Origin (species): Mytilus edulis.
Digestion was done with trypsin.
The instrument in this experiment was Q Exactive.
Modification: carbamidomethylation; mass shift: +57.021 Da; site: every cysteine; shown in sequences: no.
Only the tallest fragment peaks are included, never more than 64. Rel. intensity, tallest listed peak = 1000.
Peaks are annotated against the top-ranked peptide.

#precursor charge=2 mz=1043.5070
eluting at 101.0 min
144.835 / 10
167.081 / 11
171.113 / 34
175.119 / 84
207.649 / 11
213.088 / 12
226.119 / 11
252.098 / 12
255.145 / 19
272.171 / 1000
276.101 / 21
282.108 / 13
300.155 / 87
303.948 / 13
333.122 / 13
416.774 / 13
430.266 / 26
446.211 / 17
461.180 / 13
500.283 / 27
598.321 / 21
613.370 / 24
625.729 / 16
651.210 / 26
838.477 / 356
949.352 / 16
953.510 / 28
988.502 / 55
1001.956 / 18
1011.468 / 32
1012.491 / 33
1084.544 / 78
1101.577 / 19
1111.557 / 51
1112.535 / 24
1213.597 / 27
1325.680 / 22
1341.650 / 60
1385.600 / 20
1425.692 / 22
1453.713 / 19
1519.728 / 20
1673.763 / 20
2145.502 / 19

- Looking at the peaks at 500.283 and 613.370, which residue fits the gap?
  The residue matching the gap of 113.087 is leucine or isoleucine (L/I), residue mass 113.084.

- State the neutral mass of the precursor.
  2084.999 Da. Working: subtract the proton mass 1.00728 from the m/z, then multiply by 2.

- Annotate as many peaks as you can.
  175.119 y1 +R, 272.171 y2 +P, 500.283 y4 +ID, 613.370 y5 +I, 838.477 y7 +PQ, 953.510 y8 +D, 1084.544 y9 +M, 1213.597 y10 +E, 1341.650 y11 +Q, 1673.763 y14 +GQM[+15.9949], 171.113 b2 +GL, 300.155 b3 +E, 598.321 b6 +LGQ, 255.145 y2-17, 213.088 DP internal, 226.119 PQ internal, 276.101 QM[+15.9949] internal, 333.122 GQM[+15.9949] internal, 461.180 GQM[+15.9949]Q internal

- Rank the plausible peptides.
  GLELGQM[+15.9949]QEMDPQIIDPR
Estimated probability: 0.90